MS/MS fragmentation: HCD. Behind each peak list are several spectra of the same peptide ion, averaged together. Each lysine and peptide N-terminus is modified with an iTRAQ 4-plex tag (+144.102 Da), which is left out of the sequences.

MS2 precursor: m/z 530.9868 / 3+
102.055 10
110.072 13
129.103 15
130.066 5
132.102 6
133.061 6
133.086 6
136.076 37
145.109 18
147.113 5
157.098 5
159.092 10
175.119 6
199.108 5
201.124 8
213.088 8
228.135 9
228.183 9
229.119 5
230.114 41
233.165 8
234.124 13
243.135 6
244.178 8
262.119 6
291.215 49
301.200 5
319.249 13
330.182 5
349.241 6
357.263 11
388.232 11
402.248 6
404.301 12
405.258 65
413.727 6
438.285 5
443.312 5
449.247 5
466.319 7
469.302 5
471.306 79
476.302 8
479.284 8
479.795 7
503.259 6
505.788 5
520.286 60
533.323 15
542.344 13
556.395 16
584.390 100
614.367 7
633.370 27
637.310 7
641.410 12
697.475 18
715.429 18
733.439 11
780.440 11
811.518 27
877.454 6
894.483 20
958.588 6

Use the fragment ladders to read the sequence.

Precursor (3+) at m/z 530.9868: neutral mass 1589.939 Da.

Stepping through the y ions from the C-terminus, beginning from water plus a proton (19.018):
y1 291.215: +272.197 = K(+144.10)
y2 405.258: +114.043 = N
y3 520.286: +115.028 = D
y4 633.370: +113.084 = L/I
y5 780.440: +147.070 = F
y6 894.483: +114.043 = N
What is left from the last y ion to MH+: 696.46 = a stretch of undetermined residues

b series read N-terminus first; origin at a proton (1.007):
b1 244.178: +243.171 = V with the terminal +144.10
b2 357.263: +113.085 = L/I
b3 471.306: +114.043 = N
b4 584.390: +113.084 = L/I
b5 697.475: +113.085 = L/I
b6 811.518: +114.043 = N
b7 958.588: +147.070 = F

The assignment is VINIINFLDNK, and calculation gives its mass as 1589.938 Da. These steps cannot tell L from I.

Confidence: 0.99
Assigned peaks: 145.109 cleaved tag; 201.124 internal LD-CO; 228.135 internal IN; 229.119 internal LD; 234.124 internal NF-CO; 244.178 b1; 262.119 internal NF; 291.215 y1; 357.263 b2; 388.232 y2-NH3; 405.258 y2; 443.312 a3; 471.306 b3; 503.259 y3-NH3; 520.286 y3; 556.395 a4; 584.390 b4; 633.370 y4; 697.475 b5; 780.440 y5; 811.518 b6; 877.454 y6-NH3; 894.483 y6; 958.588 b7